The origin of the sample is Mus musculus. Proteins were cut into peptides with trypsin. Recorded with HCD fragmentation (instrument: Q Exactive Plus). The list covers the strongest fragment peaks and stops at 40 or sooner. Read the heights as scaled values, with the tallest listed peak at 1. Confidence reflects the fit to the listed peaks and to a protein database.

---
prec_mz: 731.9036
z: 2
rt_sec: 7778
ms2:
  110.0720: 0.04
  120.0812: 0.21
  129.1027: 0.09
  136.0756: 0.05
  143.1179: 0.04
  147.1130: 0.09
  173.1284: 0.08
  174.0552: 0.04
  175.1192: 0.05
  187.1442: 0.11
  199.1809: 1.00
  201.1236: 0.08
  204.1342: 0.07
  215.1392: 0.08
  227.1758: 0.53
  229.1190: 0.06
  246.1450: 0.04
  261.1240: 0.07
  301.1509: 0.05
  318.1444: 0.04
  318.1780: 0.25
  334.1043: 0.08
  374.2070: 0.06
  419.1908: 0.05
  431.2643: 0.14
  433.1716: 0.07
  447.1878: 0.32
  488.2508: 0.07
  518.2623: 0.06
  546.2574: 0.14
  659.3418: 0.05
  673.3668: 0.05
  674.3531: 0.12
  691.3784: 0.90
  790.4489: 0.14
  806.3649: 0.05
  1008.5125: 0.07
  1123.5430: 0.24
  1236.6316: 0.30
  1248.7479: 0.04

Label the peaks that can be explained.
y1-H2O = 129.1027, imm(Y) = 136.0756, y1 = 147.1130, a2 = 199.1809, int. LD-CO = 201.1236, y2 = 204.1342, b2 = 227.1758, int. LD = 229.1190, int. PY = 261.1240, y3-NH3 = 301.1509, int. W[+31.9898]V = 318.1444, y3 = 318.1780, int. DW[+31.9898] = 334.1043, int. PYI = 374.2070, y4 = 431.2643, int. DW[+31.9898]V = 433.1716, int. LDW[+31.9898] = 447.1878, int. PYIN = 488.2508, int. LDW[+31.9898]V = 546.2574, y6-NH3 = 674.3531, y6 = 691.3784, y7 = 790.4489, y8 = 1008.5125, y9 = 1123.5430, y10 = 1236.6316

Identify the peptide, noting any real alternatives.
LILDW[+31.9898]VPYINGK
Est. probability: 90%

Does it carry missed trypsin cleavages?
None.

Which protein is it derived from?
Cytochrome b-c1 complex subunit 10 (Uqcr11, Q9CPX8), residues 40 to 51.

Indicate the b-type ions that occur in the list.
b2.

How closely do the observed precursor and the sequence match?
Calculation gives m/z 731.9007, hence an error of +4.0 ppm.